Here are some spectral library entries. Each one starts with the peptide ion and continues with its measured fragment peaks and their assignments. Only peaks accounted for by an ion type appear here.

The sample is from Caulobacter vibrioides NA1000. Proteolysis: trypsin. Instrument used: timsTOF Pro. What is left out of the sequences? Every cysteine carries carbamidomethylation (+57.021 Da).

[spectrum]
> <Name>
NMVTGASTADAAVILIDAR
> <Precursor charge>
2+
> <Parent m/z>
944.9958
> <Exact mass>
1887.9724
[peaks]
218.096 <169> a(2)
246.093 <189> b(2)
246.159 <187> y(2)
317.164 <84> a(3)
328.132 <144> b(3)-NH3
345.160 <999> b(3)
361.184 <297> y(3)
446.202 <190> b(4)
474.260 <289> y(4)
475.234 <116> a(5)
485.219 <248> b(5)-H2O
486.203 <190> b(5)-NH3
503.228 <214> b(5)
546.273 <314> a(6)
556.246 <307> b(6)-H2O
574.268 <465> b(6)
587.357 <524> y(5)
643.285 <139> b(7)-H2O
700.432 <558> y(6)
763.902 <95> y(16)-H2O++
772.918 <87> y(16)++
799.497 <330> y(7)
813.451 <168> y(17)-H2O++
822.455 <243> y(17)++
870.544 <351> y(8)
941.580 <316> y(9)
1056.607 <654> y(10)
1090.490 <112> b(12)
1127.655 <414> y(11)
1228.684 <145> y(12)
1315.717 <179> y(13)
1443.785 <352> y(15)
1544.834 <141> y(16)
Confidence in the match: high

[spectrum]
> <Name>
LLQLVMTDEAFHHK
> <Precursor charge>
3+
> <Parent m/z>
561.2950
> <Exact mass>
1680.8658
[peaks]
199.179 <49> a(2)
233.094 <82> MT internal
242.149 <46> LQ internal
355.232 <123> b(3)
421.229 <174> y(3)
454.302 <65> LQLV internal
568.298 <66> y(4)
599.283 <104> y(10)-NH3++
607.781 <335> y(10)++
639.332 <205> y(5)
719.355 <264> y(12)-H2O++
768.375 <316> y(6)
784.901 <46> y(13)++
866.375 <57> y(7)-NH3
883.403 <377> y(7)
966.440 <147> y(8)-H2O
984.455 <721> y(8)
1096.583 <93> b(10)-H2O
1115.494 <999> y(9)
1214.567 <151> y(10)
1327.646 <368> y(11)
1437.697 <244> y(12)-H2O
1438.691 <609> y(12)-NH3
1455.703 <338> y(12)
Confidence in the match: high

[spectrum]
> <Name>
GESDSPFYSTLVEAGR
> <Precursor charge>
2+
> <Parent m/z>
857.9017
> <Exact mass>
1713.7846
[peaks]
274.101 <111> b(3)
432.221 <743> y(4)
476.158 <369> b(5)
531.297 <191> y(5)
573.217 <163> b(6)
654.828 <227> y(12)-H2O++
663.845 <351> y(12)++
720.275 <439> b(7)
764.882 <230> y(14)++
832.452 <859> y(8)
848.888 <279> p-H2O++
865.330 <245> b(8)-H2O
952.381 <114> b(9)-H2O
995.514 <214> y(9)
1142.593 <111> y(10)
1239.645 <999> y(11)
1283.583 <119> b(12)
1326.689 <126> y(12)
Confidence in the match: high

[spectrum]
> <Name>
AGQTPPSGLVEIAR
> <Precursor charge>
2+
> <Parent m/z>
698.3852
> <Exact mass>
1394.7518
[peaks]
330.179 <13> a(4)
340.156 <11> b(4)-H2O
358.172 <94> b(4)
359.237 <39> y(3)
437.212 <21> b(5)-H2O
455.226 <17> b(5)
462.273 <11> y(9)-H2O++
471.275 <27> y(9)++
587.353 <21> y(5)
625.353 <19> y(12)-H2O++
634.360 <12> y(12)++
757.452 <35> y(7)
844.492 <67> y(8)
941.547 <124> y(9)
1038.597 <999> y(10)
Confidence in the match: high

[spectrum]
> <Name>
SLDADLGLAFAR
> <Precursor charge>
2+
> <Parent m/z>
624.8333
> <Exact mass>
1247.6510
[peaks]
393.227 <230> y(3)
502.207 <180> b(5)
577.338 <130> y(5)
634.367 <275> y(6)
747.446 <605> y(7)
862.469 <301> y(8)
933.508 <500> y(9)
1048.536 <999> y(10)
Confidence in the match: high